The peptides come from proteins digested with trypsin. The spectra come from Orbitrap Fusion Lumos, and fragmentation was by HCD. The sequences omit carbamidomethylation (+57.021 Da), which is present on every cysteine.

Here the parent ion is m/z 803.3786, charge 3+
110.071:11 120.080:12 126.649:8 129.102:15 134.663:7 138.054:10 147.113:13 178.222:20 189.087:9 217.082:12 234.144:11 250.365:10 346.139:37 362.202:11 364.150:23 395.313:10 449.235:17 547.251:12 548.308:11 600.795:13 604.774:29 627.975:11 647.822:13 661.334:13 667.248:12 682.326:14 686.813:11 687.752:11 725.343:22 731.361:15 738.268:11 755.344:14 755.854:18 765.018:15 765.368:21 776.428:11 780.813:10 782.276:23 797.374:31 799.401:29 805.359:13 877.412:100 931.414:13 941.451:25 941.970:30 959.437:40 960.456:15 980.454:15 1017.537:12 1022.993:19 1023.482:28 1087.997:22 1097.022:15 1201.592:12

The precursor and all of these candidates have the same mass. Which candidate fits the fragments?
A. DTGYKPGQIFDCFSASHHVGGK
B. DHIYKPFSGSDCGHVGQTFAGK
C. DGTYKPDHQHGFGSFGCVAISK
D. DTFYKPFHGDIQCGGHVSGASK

D

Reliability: 0.99
Assignments: Imm-H 110.071, Imm-F 120.080, y1-H2O 129.102, y1 147.113, a2 189.087, b2 217.082, y2 234.144, b3-H2O 346.139, y4 362.202, b3 364.150, y5 449.235, b9 2+ 547.251, y6 548.308, y12 2+ 600.795, b10 2+ 604.774, y19 3+ 682.326, y14 2+ 686.813, b12 2+ 725.343, y15 2+ 755.344, prec-H2O 3+ 797.374, y9 799.401, b13 2+ 805.359, y17 2+ 877.412, y18 2+ 941.451, y10 959.437, b17 2+ 980.454, y19 2+ 1022.993, b20 2+ 1087.997